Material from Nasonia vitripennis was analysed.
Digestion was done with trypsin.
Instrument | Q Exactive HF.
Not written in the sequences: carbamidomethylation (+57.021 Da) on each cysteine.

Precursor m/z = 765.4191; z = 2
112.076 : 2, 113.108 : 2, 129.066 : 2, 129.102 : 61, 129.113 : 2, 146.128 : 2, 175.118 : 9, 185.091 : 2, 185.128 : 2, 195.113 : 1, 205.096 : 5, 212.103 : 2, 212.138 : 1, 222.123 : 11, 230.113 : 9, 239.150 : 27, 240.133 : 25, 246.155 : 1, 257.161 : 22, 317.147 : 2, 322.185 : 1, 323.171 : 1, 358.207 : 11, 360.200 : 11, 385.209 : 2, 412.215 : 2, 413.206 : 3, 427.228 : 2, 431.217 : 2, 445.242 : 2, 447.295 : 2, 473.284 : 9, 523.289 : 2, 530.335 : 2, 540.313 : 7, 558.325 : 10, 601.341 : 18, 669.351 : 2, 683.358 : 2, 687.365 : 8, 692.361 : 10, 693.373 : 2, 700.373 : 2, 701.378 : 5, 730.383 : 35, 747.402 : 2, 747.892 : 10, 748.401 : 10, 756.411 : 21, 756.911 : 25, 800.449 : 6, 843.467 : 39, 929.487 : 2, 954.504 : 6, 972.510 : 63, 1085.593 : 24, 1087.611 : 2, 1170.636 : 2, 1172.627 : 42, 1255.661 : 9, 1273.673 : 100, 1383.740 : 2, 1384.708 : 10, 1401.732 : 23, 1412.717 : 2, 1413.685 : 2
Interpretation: KQTSIEIEQLNAR
Probability correct: 0.99
PTMs: none
Theoretical neutral mass: 1528.8209 Da
Cleavages seen: 12 of 12
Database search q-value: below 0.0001
Protein match: Paramyosin (100114679, A0A7M7H8N9)
Protein positions: 516-528
Precursor neutral mass: 1528.824 Da
Annotation:
- 129.113: imm(R)
- 175.118: y1
- 212.103: internal QT-H2O
- 230.113: internal QT
- 239.150: b2-H2O
- 240.133: b2-NH3
- 246.155: y2
- 257.161: b2
- 317.147: internal QTS
- 358.207: b3
- 360.200: y3
- 427.228: b4-H2O
- 445.242: b4
- 473.284: y4
- 540.313: b5-H2O
- 558.325: b5
- 601.341: y5
- 669.351: b6-H2O
- 687.365: b6
- 692.361: y12-H2O++
- 730.383: y6
- 756.411: precursor-H2O++
- 756.911: precursor-NH3++
- 800.449: b7
- 843.467: y7
- 929.487: b8
- 954.504: y8-H2O
- 972.510: y8
- 1085.593: y9
- 1170.636: b10
- 1172.627: y10
- 1255.661: y11-H2O
- 1273.673: y11
- 1384.708: y12-NH3
- 1401.732: y12